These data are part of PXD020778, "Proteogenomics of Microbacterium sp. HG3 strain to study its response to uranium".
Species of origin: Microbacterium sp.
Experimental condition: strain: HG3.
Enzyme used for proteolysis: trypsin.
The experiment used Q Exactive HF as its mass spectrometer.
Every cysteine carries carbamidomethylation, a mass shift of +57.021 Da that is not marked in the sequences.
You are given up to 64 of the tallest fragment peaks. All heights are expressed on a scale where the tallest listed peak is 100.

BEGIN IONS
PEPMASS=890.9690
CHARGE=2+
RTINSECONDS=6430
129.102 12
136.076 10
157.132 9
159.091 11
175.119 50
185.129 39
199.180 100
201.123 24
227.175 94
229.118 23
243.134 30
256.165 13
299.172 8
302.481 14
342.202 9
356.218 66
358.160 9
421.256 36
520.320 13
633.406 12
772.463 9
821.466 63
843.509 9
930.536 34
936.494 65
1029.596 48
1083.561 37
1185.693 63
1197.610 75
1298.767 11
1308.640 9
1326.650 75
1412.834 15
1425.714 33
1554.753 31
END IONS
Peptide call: ILEVENFDGMIVFVR
Conf.: 0.99
Monoisotopic mass: 1779.9229 Da; Error: +0.3 ppm; Cleavages seen: 11 of 14; Neutral mass: 1779.923 Da; Residues the ladder does not order: G9-M10, F13-V14
Explained peaks: 199.180 -> a2, 227.175 -> b2, 1197.610 -> y10, 1326.650 -> y11, 356.218 -> b3, 936.494 -> y8, 821.466 -> y7, 175.119 -> y1, 1083.561 -> y9, 421.256 -> y3, 1425.714 -> y12, 1554.753 -> y13, 243.134 -> LE internal, 201.123 -> EV-CO internal, 229.118 -> EV internal, 520.320 -> y4, 633.406 -> y5, 342.202 -> LEV internal, 1308.640 -> y11-H2O, 358.160 -> EVE internal
Probably co-isolated: AIALNLGVVSAGALVSGLR, charge 2, m/z 891.04; its peaks: 185.129 -> b2, 256.165 -> b3, 772.463 -> y8, 930.536 -> y10, 1029.596 -> y11, 1185.693 -> y13, 1298.767 -> y14